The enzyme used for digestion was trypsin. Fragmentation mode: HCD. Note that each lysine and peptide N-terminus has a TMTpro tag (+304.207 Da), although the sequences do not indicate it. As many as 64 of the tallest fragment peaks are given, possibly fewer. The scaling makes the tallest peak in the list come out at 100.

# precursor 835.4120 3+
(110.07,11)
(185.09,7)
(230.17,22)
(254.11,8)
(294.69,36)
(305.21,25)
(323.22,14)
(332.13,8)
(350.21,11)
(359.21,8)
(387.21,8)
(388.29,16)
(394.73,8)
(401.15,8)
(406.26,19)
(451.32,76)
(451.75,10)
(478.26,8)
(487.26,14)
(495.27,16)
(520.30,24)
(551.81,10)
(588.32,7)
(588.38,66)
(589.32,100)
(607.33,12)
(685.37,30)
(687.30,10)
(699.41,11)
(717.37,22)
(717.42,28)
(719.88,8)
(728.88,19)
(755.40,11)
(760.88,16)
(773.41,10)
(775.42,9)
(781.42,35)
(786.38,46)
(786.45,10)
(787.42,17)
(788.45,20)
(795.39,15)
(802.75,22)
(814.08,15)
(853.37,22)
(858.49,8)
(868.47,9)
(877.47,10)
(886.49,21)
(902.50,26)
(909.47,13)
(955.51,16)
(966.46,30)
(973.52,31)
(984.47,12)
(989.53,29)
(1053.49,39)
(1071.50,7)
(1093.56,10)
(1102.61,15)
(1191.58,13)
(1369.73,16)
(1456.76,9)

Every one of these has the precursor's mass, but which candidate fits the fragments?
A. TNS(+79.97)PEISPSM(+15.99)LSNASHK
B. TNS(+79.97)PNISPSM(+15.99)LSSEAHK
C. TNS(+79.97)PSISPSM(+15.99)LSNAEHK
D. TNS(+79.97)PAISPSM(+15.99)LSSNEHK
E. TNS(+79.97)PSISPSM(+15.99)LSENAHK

The answer is C. How many b and y ions match? 7 for A, 9 for B, 21 for C, 9 for D and 17 for E.

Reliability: 99%
Interpreted peaks: [(110.07, "immonium H"), (185.09, "internal PS"), (294.69, "y2^2+"), (305.21, "intact tag"), (332.13, "internal PSM(+15.99)"), (350.21, "y3-H2O^2+"), (359.21, "y3^2+"), (394.73, "y4^2+"), (406.26, "b1"), (451.32, "y1"), (451.75, "y5^2+"), (495.27, "y6^2+"), (520.30, "b2"), (551.81, "y7^2+"), (588.38, "y2"), (589.32, "b3-H3PO4"), (685.37, "y10-CH4SO^2+"), (687.30, "b3"), (699.41, "y3-H2O"), (717.37, "y10^2+"), (717.42, "y3"), (728.88, "y11-CH4SO^2+"), (760.88, "y11^2+"), (773.41, "b5-H3PO4"), (788.45, "y4"), (802.75, "prec-H3PO4^3+"), (814.08, "prec-CH4SO^3+"), (853.37, "b5-H2O"), (877.47, "y14-CH4SO^2+"), (886.49, "b6-H3PO4"), (902.50, "y5"), (909.47, "y14^2+"), (966.46, "b6-H2O"), (973.52, "b7-H3PO4"), (984.47, "b6"), (989.53, "y6"), (1053.49, "b7-H2O"), (1071.50, "b7"), (1102.61, "y7"), (1369.73, "y10-CH4SO"), (1456.76, "y11-CH4SO")]